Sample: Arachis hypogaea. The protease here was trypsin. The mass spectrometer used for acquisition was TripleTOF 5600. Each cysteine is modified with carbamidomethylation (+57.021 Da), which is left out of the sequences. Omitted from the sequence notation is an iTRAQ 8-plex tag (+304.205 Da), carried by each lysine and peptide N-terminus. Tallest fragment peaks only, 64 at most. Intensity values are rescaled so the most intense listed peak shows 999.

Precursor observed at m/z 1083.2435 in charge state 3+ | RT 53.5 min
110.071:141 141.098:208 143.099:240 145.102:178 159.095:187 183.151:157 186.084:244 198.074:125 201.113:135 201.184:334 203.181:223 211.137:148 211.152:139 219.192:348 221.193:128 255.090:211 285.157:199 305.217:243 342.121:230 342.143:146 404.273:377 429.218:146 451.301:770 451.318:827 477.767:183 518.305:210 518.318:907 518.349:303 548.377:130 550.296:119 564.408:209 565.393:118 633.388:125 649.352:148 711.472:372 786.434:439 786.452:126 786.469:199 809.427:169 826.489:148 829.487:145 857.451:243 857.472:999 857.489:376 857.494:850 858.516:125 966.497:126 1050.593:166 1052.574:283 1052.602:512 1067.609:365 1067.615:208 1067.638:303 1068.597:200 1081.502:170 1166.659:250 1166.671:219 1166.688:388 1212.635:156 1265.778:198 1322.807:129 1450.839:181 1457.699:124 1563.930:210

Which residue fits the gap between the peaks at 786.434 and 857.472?
Difference 71.038, in line with alanine (A) (residue mass 71.037).

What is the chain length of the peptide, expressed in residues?
24 residues.

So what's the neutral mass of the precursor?
With 1.00728 as the proton mass, (m/z − 1.00728) × 3 = 3246.709 Da.

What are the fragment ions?
285.157: int(VGQ), 404.273: b1, 451.318: y1, 518.318: b2, 550.296: int(PGNAPL), 564.408: y2, 711.472: y3, 786.434: b5, 826.489: y4, 829.487: a6, 857.472: b6, 1050.593: b8-NH3, 1052.602: y6, 1067.615: b8, 1166.688: b9, 1212.635: y7, 1450.839: b12, 1563.930: b13

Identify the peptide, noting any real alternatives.
#1 VNPGNAPLVVGQLLDDECPEDFIK (0.99)

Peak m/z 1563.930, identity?
What appears at m/z 1563.930 is b13, namely the first 13 residues (VNPGNAPLVVGQL), charge 1+.

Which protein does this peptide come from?
Clathrin heavy chain (Ahy_A07g031850, A0A445C5B9), residues 821 to 844; the same sequence is also encoded elsewhere (other genes: 2).

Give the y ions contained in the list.
y1, y2, y3, y4, y6 and y7.